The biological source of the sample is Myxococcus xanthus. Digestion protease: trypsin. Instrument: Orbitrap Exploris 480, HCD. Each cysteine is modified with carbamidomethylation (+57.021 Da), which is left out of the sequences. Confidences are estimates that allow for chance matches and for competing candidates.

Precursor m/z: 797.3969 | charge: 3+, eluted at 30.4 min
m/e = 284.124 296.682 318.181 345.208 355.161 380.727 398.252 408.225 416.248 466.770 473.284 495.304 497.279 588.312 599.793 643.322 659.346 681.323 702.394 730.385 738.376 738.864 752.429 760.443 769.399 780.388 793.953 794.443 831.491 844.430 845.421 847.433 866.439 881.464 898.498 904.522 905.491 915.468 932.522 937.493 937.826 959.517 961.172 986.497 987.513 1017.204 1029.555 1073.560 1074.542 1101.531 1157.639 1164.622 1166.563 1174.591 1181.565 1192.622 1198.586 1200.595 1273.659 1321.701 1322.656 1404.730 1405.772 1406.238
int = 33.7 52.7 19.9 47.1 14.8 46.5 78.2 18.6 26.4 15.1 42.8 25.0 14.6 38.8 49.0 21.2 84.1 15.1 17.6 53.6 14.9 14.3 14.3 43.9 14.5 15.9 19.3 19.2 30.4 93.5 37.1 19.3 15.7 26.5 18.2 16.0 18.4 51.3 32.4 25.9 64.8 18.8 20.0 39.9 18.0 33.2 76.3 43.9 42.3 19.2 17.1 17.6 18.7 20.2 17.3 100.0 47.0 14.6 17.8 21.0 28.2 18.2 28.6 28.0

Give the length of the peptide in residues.
The peptide has 22 residues.

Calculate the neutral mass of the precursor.
2389.169 Da [(m/z − 1.00728) × 3].

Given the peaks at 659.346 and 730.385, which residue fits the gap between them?
Difference 71.039, in line with alanine (A) (residue mass 71.037).

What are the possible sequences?
1. LGFDLRPVMYPDAANAADAVQR (confidence 90%)

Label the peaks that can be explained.
m/z 284.124: internal-PDA
m/z 318.181: b(3)
m/z 355.161: internal-PDAA
m/z 473.284: y(4)
m/z 588.312: y(5)
m/z 599.793: y(12)^2+
m/z 659.346: y(6)
m/z 681.323: y(13)^2+
m/z 702.394: b(6)
m/z 730.385: y(7)
m/z 738.376: b(13)^2+
m/z 844.430: y(8)
m/z 866.439: b(16)^2+
m/z 915.468: y(9)
m/z 986.497: y(10)
m/z 1029.555: b(9)
m/z 1101.531: y(11)
m/z 1164.622: a(10)
m/z 1181.565: y(12)-NH3
m/z 1192.622: b(10)
m/z 1198.586: y(12)

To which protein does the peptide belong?
Polyketide synthase type I (MXAN_3620, Q1D6B6), residues 576 to 597.

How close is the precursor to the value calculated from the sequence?
By calculation the m/z is 797.4022, which means an error of -6.7 ppm.

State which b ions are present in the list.
b3, b6, b9, b10, b13 and b16.